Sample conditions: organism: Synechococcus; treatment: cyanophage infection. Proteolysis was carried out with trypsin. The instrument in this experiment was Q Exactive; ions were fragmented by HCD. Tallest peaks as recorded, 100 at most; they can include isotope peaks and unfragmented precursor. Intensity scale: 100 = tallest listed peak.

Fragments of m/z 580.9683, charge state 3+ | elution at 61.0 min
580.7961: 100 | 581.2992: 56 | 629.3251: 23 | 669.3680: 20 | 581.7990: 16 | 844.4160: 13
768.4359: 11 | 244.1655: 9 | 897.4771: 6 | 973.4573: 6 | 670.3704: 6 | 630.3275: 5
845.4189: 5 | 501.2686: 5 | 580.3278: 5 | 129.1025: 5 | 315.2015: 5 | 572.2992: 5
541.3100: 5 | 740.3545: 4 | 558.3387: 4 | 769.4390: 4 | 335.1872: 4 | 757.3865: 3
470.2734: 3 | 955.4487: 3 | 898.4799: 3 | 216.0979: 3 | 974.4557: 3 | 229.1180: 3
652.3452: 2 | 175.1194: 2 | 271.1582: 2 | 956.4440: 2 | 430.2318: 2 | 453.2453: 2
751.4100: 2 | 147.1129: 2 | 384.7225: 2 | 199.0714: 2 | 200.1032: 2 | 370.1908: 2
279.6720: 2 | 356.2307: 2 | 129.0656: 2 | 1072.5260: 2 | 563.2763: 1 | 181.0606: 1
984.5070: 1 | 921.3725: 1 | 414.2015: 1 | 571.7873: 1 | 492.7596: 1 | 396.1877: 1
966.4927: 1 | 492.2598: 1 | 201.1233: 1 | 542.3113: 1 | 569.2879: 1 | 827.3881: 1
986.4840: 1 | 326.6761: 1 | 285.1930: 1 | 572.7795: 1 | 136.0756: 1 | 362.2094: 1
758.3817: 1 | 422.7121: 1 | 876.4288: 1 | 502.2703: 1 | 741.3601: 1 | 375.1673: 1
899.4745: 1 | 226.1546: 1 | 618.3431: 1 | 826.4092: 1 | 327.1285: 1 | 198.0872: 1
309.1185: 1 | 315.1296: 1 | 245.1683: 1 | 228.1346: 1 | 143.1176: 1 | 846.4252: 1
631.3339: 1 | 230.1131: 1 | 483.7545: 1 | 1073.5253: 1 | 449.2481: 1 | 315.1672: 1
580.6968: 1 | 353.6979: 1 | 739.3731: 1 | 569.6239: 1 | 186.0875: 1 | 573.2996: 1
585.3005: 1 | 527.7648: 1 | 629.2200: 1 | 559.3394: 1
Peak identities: 147.1129 is y1, 244.1655 is y2, 315.2015 is y3, 430.2318 is y4, 501.2686 is y5, 572.2992 is y6, 629.3251 is y7, 315.1672 is y7++, 757.3865 is y8, 844.4160 is y9, 422.7121 is y9++, 973.4573 is y10, 1072.5260 is y11, 285.1930 is b3, 356.2307 is b4, 470.2734 is b5, 541.3100 is b6, 271.1582 is b6++, 669.3680 is b7, 335.1872 is b7++, 768.4359 is b8, 384.7225 is b8++, 897.4771 is b9, 449.2481 is b9++, 984.5070 is b10, 492.7596 is b10++, 585.3005 is b12++, 129.1025 is y1-H2O, 226.1546 is y2-H2O, 739.3731 is y8-H2O, 740.3545 is y8-NH3, 370.1908 is y8-H2O++, 826.4092 is y9-H2O, 827.3881 is y9-NH3, 414.2015 is y9-NH3++, 955.4487 is y10-H2O, 527.7648 is y11-H2O++, 453.2453 is b5-NH3, 652.3452 is b7-NH3, 326.6761 is b7-NH3++, 751.4100 is b8-NH3, 966.4927 is b10-H2O, 483.7545 is b10-H2O++, 129.0656 is int. GA, 186.0875 is int. AN, 198.0872 is int. SQ-H2O, 200.1032 is int. AQ, 201.1233 is int. VE-CO, 216.0979 is int. SQ, 228.1346 is int. QV, 229.1180 is int. VE, 315.1296 is int. GAAD, 245.1683 is y2 M+1, 502.2703 is y5 M+1, 542.3113 is b6 M+1, 573.2996 is y6 M+1, 630.3275 is y7 M+1, 631.3339 is y7 M+2, 670.3704 is b7 M+1, 741.3601 is y8-NH3 M+1, 769.4390 is b8 M+1, 845.4189 is y9 M+1, 846.4252 is y9 M+2, 898.4799 is b9 M+1, 956.4440 is y10-H2O M+1, 974.4557 is y10 M+1, 1073.5253 is y11 M+1
Peptide call: KGVANAQVESQGAADAPK
Confidence in the match: 99%
Runners-up: -
PTMs: none
Molecular formula: C72H121N23O27
Precursor error: +1.6 ppm
Matched intensity: 50%
Bond coverage: 15 of 17
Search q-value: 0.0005
Neutral mass: 1739.883 Da
Peptide ends: one end was not made by the enzyme